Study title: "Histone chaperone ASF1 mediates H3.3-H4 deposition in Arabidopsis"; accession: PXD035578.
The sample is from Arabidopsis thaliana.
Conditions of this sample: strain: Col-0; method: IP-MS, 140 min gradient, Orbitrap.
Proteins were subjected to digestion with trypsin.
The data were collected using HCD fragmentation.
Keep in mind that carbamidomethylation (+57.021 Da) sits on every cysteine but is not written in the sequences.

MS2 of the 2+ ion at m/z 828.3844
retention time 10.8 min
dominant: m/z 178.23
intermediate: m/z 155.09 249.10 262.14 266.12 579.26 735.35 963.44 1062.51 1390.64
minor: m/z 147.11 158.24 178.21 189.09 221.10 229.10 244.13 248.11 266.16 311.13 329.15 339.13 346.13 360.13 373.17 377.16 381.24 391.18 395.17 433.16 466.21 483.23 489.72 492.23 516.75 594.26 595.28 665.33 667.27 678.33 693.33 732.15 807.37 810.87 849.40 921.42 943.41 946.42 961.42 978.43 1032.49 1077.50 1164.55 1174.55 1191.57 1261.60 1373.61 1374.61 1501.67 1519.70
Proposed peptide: HQEAQVNNGVSTEDK
P(correct): 99%
Lower-ranked matches: none found
Chemical formula: C66H106N22O28
Theoretical neutral mass: 1654.7547 Da
Mass error: -0.3 ppm
Backbone bonds with an ion: 13 of 14
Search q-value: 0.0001
Precursor neutral mass: 1654.754 Da
Marked peaks: 147.11 y1+, 189.09 internal ST, 229.10 internal NN, 244.13 y2-H2O+, 248.11 b2-H2O+, 249.10 b2-NH3+, 262.14 y2+, 266.12 b2+, 311.13 internal QEA-H2O, 329.15 internal QEA, 346.13 internal TED, 373.17 y3-H2O+, 377.16 b3-H2O+, 391.18 y3+, 395.17 b3+, 433.16 internal STED, 466.21 b4+, 489.72 b9++, 492.23 y4+, 579.26 y5+, 594.26 b5+, 678.33 y6+, 693.33 b6+, 735.35 y7+, 807.37 b7+, 849.40 y8+, 921.42 b8+, 946.42 y9-NH3+, 961.42 b9-NH3+, 963.44 y9+, 978.43 b9+, 1062.51 y10+, 1077.50 b10+, 1164.55 b11+, 1261.60 y12+, 1373.61 y13-NH3+, 1374.61 y13-NH3+ isotope, 1390.64 y13+, 1501.67 y14-NH3+